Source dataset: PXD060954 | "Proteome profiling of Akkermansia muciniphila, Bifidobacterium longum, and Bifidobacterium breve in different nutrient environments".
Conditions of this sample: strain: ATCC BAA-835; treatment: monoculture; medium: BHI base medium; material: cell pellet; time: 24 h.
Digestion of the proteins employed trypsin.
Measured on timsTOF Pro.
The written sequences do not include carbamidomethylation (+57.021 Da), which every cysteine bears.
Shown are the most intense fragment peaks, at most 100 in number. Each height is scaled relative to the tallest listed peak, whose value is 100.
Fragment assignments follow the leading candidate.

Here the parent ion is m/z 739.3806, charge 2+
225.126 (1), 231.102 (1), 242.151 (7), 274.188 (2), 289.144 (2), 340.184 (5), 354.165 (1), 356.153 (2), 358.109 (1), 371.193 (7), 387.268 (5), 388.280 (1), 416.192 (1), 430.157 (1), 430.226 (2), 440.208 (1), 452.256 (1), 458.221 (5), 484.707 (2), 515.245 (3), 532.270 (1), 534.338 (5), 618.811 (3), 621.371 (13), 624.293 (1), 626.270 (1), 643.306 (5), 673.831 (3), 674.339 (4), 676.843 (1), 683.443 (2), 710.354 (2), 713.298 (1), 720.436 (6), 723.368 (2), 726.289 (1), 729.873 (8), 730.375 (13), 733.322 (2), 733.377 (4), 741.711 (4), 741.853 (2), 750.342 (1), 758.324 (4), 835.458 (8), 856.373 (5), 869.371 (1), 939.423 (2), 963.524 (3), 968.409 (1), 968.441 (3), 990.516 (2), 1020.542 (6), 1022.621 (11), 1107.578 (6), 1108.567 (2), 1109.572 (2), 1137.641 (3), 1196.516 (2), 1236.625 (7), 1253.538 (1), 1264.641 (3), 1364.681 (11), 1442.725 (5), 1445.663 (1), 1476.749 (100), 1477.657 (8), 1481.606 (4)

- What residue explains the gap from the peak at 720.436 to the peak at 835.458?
  The residue matching the gap of 115.022 is aspartate (D), residue mass 115.027.

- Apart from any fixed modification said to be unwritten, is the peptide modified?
  Modifications to report: none.

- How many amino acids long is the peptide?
  Peptide length = 13 residues.

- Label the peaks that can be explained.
  y2 +VR: 274.188
y3 +I: 387.268
y4 +F: 534.338
y5 +S: 621.371
y6 +V: 720.436
y7 +D: 835.458
y8 +Q: 963.524
y9 +G: 1020.542
y10 +S: 1107.578
y11 +E: 1236.625
y11^2: 618.811
y12 +Q: 1364.681
b2 +LQ: 242.151
b3 +E: 371.193
b4 +S: 458.221
b5 +G: 515.245
b6 +Q: 643.306
b7 +D: 758.324
y12-18^2: 673.831
y12-17^2: 674.339
b2-17: 225.126
b3-17: 354.165
b4-18: 440.208
b6-17: 626.270
a4: 430.226
p-18^2: 730.375

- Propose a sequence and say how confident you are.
  LQESGQDVSFIVR
Probability correct: 0.99
Next best: nothing close

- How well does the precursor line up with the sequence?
  Calc. m/z 739.3859, error -7.2 ppm.

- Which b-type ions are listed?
  b2, b3, b4, b5, b6 and b7.

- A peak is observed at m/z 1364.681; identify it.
  You are looking at y12 at m/z 1364.681, which corresponds to the last 12 residues (QESGQDVSFIVR), charge 1+.